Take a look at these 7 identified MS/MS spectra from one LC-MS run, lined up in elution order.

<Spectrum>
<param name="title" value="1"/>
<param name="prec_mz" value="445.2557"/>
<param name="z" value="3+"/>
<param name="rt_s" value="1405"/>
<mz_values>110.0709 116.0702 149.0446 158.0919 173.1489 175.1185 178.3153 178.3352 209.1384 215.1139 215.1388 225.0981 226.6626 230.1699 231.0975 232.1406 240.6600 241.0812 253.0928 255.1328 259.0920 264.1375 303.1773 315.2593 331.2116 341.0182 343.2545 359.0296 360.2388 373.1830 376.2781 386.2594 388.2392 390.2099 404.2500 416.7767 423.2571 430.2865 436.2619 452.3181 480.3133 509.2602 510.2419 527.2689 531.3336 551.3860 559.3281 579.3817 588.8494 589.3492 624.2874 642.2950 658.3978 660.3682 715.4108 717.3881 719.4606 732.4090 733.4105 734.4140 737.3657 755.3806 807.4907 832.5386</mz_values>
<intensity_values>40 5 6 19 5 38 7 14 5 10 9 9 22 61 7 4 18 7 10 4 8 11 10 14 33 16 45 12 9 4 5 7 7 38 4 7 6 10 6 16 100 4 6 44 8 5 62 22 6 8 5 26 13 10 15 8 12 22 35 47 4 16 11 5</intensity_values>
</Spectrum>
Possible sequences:
* [+229.1629]-IHVIDHSGAR, 99%
Modified residues: a TMT 6/10/11-plex tag on the N-terminus; Precursor mass error: -0.9 ppm; Intensity explained: 55%; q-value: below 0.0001; Species: Homo sapiens
Fragment matches:
mz,ion
110.0709,immonium H
158.0919,y1-NH3
175.1185,y1
225.0981,internal HS
230.1699,intact tag
240.6600,b2++
253.0928,internal DH
255.1328,y5-H2O++
264.1375,y5++
303.1773,y3
315.2593,a1
343.2545,b1
373.1830,y4-NH3
390.2099,y4
404.2500,b5++
452.3181,a2
480.3133,b2
509.2602,y5-H2O
510.2419,y5-NH3
527.2689,y5
551.3860,a3
579.3817,b3
624.2874,y6-H2O
642.2950,y6
737.3657,y7-H2O
755.3806,y7
807.4907,b5

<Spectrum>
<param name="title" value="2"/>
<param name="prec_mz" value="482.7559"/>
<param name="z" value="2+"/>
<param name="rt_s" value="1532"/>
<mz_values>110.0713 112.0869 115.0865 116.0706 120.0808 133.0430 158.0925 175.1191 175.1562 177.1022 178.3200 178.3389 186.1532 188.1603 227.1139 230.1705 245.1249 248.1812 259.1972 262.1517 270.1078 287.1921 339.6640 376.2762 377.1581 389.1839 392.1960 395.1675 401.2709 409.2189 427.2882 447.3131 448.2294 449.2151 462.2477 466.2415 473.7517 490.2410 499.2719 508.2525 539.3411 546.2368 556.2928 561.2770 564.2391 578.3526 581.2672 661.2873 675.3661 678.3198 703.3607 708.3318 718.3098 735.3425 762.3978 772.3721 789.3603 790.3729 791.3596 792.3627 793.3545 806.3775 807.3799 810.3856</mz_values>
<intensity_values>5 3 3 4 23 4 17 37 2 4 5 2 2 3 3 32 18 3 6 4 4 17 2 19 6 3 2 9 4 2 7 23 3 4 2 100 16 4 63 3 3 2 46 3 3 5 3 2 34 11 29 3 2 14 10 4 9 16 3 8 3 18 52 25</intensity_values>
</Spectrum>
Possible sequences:
* [+229.1629]-GPDGFSR, 99%
Modified residues: a TMT 6/10/11-plex tag on the N-terminus; Precursor mass error: -0.5 ppm; Intensity explained: 61%; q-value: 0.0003; Species: Homo sapiens
Fragment matches:
mz,ion
112.0869,immonium R-NH3
120.0808,immonium F
158.0925,y1-NH3
175.1191,y1
230.1705,intact tag
245.1249,y2-NH3
259.1972,a1
262.1517,y2
270.1078,internal PDG
287.1921,b1
339.6640,y6++
392.1960,y3-NH3
409.2189,y3
448.2294,y4-H2O
449.2151,y4-NH3
466.2415,y4
473.7517,parent-H2O++
499.2719,b3
556.2928,b4
564.2391,y5-NH3
581.2672,y5
675.3661,a5
678.3198,y6
703.3607,b5

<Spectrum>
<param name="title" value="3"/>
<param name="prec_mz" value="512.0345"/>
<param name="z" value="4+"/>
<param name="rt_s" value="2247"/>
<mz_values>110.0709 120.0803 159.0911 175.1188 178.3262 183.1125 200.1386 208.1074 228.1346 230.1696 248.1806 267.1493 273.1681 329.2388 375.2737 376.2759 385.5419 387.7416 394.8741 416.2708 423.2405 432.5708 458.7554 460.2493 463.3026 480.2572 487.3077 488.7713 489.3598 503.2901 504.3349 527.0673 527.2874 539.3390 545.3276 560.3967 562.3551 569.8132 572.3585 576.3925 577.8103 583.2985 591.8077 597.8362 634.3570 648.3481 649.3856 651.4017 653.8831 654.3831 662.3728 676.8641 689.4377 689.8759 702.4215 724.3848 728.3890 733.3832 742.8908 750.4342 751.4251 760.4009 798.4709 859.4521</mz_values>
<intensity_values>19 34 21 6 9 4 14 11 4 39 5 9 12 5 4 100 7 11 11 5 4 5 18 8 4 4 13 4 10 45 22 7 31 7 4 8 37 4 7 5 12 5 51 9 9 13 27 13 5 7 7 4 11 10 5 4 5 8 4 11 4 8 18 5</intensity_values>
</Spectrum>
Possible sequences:
* [+229.1629]-VSAGTDRHELTSWK[+229.1629], 99%
Modified residues: a TMT 6/10/11-plex tag on the N-terminus and a TMT 6/10/11-plex tag on K14; Precursor mass error: -0.9 ppm; Intensity explained: 55%; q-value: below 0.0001; Species: Homo sapiens
Fragment matches:
mz,ion
110.0709,immonium H
159.0911,immonium W
230.1696,intact tag
273.1681,y2-NH3++
329.2388,b1
376.2759,y1
394.8741,b9+++
416.2708,b2
432.5708,b10+++
458.7554,b7++
487.3077,b3
527.2874,b8++
545.3276,y2-NH3
562.3551,y2
583.2985,b9-NH3++
591.8077,b9++
634.3570,y8-H2O++
648.3481,b10++
649.3856,y3
733.3832,b12-H2O++
742.8908,y10-NH3++
750.4342,y4
760.4009,b6

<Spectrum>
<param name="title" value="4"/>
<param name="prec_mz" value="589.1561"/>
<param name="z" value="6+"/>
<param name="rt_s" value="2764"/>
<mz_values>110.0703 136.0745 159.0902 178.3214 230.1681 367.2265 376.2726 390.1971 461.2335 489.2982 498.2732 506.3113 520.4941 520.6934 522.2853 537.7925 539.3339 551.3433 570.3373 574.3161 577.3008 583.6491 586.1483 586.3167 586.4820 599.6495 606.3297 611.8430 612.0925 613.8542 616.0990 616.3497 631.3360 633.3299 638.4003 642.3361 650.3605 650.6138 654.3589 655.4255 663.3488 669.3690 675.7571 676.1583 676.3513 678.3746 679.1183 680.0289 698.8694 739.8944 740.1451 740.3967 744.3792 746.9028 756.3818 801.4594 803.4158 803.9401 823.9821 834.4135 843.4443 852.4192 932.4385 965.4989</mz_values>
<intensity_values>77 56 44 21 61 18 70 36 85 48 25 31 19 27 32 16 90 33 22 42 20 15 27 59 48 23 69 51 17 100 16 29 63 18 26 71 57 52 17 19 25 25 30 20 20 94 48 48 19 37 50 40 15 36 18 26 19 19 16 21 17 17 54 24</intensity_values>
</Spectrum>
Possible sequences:
* [+229.1629]-C[+57.0215]ALGWDHQEK[+229.1629]LQLHESQK[+229.1629]DYK[+229.1629], 99%
Modified residues: a TMT 6/10/11-plex tag on the N-terminus, carbamidomethylation on C1, a TMT 6/10/11-plex tag on K10, a TMT 6/10/11-plex tag on K18 and a TMT 6/10/11-plex tag on K21; Precursor mass error: -0.8 ppm; Intensity explained: 56%; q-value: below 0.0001; Species: Homo sapiens
Fragment matches:
mz,ion
110.0703,immonium H
136.0745,immonium Y
159.0902,immonium W
230.1681,intact tag
376.2726,y1
390.1971,b1
461.2335,b2
498.2732,y8+++
506.3113,y4++
539.3339,y2
570.3373,y5++
574.3161,b3
586.1483,parent-H2O^6
586.3167,parent-NH3^6
586.4820,parent-NH3^6 isotope
599.6495,b11+++
613.8542,y6++
616.3497,y11+++
631.3360,b4
642.3361,b12+++
654.3589,y3
669.3690,y7-H2O++
678.3746,y7++
680.0289,b13+++
746.9028,y8++
932.4385,b6

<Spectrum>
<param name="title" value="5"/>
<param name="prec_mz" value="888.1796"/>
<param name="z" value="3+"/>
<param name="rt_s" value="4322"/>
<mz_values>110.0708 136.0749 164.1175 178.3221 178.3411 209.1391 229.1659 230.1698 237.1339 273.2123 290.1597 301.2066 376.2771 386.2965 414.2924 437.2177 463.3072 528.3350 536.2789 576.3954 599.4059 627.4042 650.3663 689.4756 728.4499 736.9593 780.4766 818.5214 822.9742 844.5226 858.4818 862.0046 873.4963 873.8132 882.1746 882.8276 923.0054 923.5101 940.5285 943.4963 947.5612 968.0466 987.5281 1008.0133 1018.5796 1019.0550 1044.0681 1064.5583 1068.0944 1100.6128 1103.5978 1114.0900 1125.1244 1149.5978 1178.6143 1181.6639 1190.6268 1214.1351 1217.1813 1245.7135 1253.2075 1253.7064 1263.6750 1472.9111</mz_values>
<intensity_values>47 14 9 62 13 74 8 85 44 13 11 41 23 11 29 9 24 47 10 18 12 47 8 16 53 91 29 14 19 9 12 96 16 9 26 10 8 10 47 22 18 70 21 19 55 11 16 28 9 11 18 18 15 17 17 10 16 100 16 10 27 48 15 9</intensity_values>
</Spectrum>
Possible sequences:
* [+229.1629]-ALNVTPDYSPK[+229.1629]AEELLSK[+229.1629], 99%
Modified residues: a TMT 6/10/11-plex tag on the N-terminus, a TMT 6/10/11-plex tag on K11 and a TMT 6/10/11-plex tag on K18; Precursor mass error: -1.0 ppm; Intensity explained: 60%; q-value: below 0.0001; Species: Homo sapiens
Fragment matches:
mz,ion
136.0749,immonium Y
230.1698,intact tag
273.2123,a1
301.2066,b1
376.2771,y1
386.2965,a2
414.2924,b2
463.3072,y2
528.3350,b3
576.3954,y3
599.4059,a4
627.4042,b4
689.4756,y4
728.4499,b5
736.9593,y9++
780.4766,y10++
818.5214,y5
822.9742,b11++
858.4818,b12++
862.0046,y11++
882.1746,parent-H2O+++
923.0054,b13++
923.5101,b7-NH3
940.5285,b7
947.5612,y6
968.0466,y13++
987.5281,b14++
1018.5796,y7
1044.0681,b15++
1068.0944,y15++
1100.6128,b16++
1103.5978,b8
1125.1244,y16++
1181.6639,y17++
1190.6268,b9
1472.9111,y9

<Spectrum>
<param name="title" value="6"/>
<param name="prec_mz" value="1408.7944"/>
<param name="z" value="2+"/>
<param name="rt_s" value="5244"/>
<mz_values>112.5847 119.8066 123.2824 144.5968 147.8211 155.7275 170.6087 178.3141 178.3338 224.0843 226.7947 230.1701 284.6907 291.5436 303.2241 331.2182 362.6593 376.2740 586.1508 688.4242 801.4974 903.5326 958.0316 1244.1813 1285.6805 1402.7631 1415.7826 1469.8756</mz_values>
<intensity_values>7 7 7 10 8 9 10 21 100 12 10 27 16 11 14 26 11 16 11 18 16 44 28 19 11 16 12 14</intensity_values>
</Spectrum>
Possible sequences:
* [+229.1629]-TPFLLVGTQIDLRDDPSTIEK[+229.1629], 90%
Modified residues: a TMT 6/10/11-plex tag on the N-terminus and a TMT 6/10/11-plex tag on K21; Precursor mass error: +0.2 ppm; Intensity explained: 35%; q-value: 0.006; Species: Homo sapiens
Fragment matches:
mz,ion
230.1701,intact tag
303.2241,a1
331.2182,b1
376.2740,y1
688.4242,b4
801.4974,b5
903.5326,y6
1402.7631,y10

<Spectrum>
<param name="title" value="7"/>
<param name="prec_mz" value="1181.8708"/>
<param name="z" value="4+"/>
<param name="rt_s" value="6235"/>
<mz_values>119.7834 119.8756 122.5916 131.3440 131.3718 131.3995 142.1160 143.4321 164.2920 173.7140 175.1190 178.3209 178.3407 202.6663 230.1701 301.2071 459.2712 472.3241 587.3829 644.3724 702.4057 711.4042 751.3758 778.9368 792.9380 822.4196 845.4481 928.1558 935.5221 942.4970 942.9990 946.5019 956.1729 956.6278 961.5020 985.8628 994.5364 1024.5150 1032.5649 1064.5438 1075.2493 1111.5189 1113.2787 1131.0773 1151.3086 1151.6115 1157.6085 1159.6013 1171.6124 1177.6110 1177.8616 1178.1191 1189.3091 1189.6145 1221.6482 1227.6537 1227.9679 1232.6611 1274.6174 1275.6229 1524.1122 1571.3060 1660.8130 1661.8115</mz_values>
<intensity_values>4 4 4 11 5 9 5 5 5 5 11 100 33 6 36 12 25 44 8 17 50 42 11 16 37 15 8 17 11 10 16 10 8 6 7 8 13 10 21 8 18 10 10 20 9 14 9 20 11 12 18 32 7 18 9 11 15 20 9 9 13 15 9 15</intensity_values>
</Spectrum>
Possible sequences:
* [+229.1629]-ASAYEALEK[+229.1629]YPMAYVDYK[+229.1629]TVLQIDDNVTSAVEGINR, 90%
Modified residues: a TMT 6/10/11-plex tag on the N-terminus, a TMT 6/10/11-plex tag on K9 and a TMT 6/10/11-plex tag on K18; Precursor mass error: -2.6 ppm; Intensity explained: 46%; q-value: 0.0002; Species: Homo sapiens
Fragment matches:
mz,ion
175.1190,y1
230.1701,intact tag
301.2071,b1
459.2712,b3
702.4057,b9-H2O++
711.4042,b9++
751.3758,b5
792.9380,b10++
822.4196,b6
845.4481,y8
942.4970,b13++
942.9990,b13++ isotope
946.5019,y9
961.5020,b19+++
994.5364,b20+++
1064.5438,b8
1131.0773,b16++
1159.6013,y11
1177.6110,parent-NH3++++
1177.8616,parent-NH3++++ isotope
1178.1191,parent-NH3++++ 2nd isotope
1189.3091,b25+++
1232.6611,y20++
1274.6174,y12
1275.6229,y12 isotope

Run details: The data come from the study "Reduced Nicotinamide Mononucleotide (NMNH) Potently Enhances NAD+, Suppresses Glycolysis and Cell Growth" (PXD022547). The sample was obtained from Homo sapiens. Sample details: material: cultured cells. The protein sample was treated with trypsin for digestion. Mass spectrometer Orbitrap Fusion Lumos, fragmentation HCD.